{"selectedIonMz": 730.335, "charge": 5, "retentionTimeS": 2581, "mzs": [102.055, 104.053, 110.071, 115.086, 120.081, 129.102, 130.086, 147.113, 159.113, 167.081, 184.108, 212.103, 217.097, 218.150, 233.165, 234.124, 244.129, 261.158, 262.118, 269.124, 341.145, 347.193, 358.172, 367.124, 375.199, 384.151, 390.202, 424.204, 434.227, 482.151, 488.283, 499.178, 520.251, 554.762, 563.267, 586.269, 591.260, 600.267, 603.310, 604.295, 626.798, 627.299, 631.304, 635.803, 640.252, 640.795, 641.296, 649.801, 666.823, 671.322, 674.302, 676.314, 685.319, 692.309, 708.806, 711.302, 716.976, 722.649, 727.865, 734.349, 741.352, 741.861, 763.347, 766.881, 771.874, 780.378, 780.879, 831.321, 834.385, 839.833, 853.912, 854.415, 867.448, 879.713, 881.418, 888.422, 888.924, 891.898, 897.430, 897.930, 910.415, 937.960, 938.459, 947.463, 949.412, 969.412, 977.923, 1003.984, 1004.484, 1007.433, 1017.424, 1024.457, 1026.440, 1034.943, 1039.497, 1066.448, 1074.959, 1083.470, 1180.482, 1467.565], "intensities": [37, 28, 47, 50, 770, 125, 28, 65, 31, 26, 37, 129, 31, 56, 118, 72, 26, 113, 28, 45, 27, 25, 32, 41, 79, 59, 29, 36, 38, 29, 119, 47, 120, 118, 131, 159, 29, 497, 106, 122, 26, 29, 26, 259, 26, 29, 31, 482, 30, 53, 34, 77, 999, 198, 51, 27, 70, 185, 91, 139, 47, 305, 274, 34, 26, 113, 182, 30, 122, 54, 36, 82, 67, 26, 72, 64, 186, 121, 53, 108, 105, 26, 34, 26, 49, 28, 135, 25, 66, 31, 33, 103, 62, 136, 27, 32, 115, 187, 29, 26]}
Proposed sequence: ERFPSLHGDC[+57.0215]VALPNGDDGEC[+57.0215]RGNLFMDINNK
Est. probability: 0.99
Competing matches: none close
Modified residues: carbamidomethylation on C10 and carbamidomethylation on C21
Molecular formula: C152H235N47O52S3
Intensity explained: 59%
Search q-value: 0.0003
Identified fragments:
y1	147.11
y2	261.16
y3	375.20
y4	488.28
y5	603.31
y6	734.35
y7	881.42
y12^2	741.35
y14^2	834.39
y15^2	891.90
y16^2	949.41
y17^2	977.92
y18^2	1034.94
y19^2	1083.47
y19^3	722.65
b7	867.45
b7^2	434.23
b9	1039.50
b9^2	520.25
b10^2	600.27
b11^2	649.80
b12^2	685.32
b13^2	741.86
y1-H2O	129.10
y1-NH3	130.09
y2-NH3	244.13
y3-NH3	358.17
y17-NH3^2	969.41
b2-NH3	269.12
b10-H2O^2	591.26
b11-H2O^2	640.80
b12-H2O^2	676.31
a1	102.06
internal PN-CO	184.11
internal PN	212.10
internal PNGD	384.15
internal PNGDD	499.18
immonium M	104.05
immonium H	110.07
immonium F	120.08
b11-H2O^2 iso1	641.30
Likely co-fragmented peptide: FLEEAKNHYQAEVFSVNFAESEEAK (4+), giving y2 218.15, y3 347.19, b3 390.20, y5 563.27, y6 692.31, y7 763.35, y8 910.42, y9 1024.46

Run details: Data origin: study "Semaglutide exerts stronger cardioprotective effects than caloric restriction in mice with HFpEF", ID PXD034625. The sample under study is from Mus musculus. Experimental condition: material: blood plasma. Digested with trypsin. Method used for fragmentation: HCD.